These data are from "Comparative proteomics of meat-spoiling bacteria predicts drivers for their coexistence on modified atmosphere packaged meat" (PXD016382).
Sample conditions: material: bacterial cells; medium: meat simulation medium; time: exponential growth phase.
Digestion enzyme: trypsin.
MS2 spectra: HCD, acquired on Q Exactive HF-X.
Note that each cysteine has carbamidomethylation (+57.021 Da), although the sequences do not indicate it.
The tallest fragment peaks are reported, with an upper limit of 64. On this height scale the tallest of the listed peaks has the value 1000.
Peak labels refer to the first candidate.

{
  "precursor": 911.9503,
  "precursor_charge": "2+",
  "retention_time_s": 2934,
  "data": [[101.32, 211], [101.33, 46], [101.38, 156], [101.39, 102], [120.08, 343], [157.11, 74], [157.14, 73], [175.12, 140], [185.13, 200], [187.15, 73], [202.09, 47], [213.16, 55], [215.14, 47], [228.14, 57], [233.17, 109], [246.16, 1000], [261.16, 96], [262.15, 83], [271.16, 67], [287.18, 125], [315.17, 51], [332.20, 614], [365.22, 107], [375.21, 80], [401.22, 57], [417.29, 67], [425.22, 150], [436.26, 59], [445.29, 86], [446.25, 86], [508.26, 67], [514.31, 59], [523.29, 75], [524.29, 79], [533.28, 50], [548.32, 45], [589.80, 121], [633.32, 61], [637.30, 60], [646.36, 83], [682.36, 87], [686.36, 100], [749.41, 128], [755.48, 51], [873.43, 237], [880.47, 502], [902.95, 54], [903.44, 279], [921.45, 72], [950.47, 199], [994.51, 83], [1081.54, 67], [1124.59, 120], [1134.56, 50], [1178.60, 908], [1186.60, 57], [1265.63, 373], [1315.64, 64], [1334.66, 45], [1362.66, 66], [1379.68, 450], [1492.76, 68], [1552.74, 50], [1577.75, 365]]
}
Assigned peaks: y1 175.12, y2 246.16, y4 508.26, y5 637.30, y8 950.47, y14 1552.74, b2 271.16, b8 873.43, b11 1186.60, b12 1315.64, b14 1577.75, y1-18 157.11, prec-18^2 902.95, prec-17^2 903.44, imm F 120.08
Rank 1: RNPIGYGDALEEFDAR (high, 90%)
Modified residues: none; Calculated mass: 1821.8646 Da; Precursor error: +11.8 ppm; Matched intensity: 32%; From protein: Phosphopentomutase (deoB, A0A1D2KBN2); Residues: 295-310; Protein's organism: Brochothrix thermosphacta; Order not fixed by the main ion series: R1-N2, P3-D8, A9-E11, F13-D14
Probable second peptide in the scan: EFNVEANVGDPQVSYR (2+), giving y3 425.22, y4 524.29, y6 749.41, y8 921.45, y12 1334.66